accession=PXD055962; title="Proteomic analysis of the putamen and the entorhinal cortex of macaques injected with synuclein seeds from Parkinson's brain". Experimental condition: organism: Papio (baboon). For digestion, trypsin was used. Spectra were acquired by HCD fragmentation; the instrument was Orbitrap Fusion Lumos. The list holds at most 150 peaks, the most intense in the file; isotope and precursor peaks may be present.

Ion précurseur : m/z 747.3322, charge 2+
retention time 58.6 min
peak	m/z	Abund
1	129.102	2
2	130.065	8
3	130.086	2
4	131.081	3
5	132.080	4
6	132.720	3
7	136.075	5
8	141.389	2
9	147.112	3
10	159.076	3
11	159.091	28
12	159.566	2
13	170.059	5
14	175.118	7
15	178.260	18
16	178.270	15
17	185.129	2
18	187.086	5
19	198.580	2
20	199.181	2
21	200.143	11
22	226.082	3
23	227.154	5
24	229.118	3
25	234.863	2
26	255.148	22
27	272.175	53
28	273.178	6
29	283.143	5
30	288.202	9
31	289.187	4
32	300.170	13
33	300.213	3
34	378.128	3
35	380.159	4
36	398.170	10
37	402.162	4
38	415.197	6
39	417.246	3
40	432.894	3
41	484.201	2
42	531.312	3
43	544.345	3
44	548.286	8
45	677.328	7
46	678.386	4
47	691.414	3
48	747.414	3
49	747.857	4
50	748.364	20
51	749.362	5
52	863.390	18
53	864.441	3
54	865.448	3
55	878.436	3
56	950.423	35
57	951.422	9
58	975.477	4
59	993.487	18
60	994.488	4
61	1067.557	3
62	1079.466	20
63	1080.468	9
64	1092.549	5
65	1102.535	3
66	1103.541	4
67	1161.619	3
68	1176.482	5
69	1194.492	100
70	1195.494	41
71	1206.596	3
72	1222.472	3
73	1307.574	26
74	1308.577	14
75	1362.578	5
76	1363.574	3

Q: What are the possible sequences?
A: WLDESDAEMELR
Probability: 99%

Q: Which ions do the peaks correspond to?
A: 159.09 is immonium W | 175.12 is y1 | 229.12 is int. LD | 272.18 is a2 | 273.18 is a2 M+1 | 288.20 is y2 | 300.17 is b2 | 415.20 is b3 | 417.25 is y3 | 548.29 is y4 | 677.33 is y5 | 863.39 is y7 | 950.42 is y8 | 951.42 is y8 M+1 | 1079.47 is y9 | 1080.47 is y9 M+1 | 1176.48 is y10-H2O | 1194.49 is y10 | 1195.49 is y10 M+1 | 1307.57 is y11 | 1308.58 is y11 M+1

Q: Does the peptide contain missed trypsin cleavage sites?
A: Zero.

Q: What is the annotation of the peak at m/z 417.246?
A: What appears at m/z 417.246 is y3, namely the last 3 residues (ELR), charge 1+.

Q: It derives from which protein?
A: Very-long-chain (3R)-3-hydroxyacyl-CoA dehydratase (HACD3, A0A096NMD9, Papio anubis), residues 148 to 159.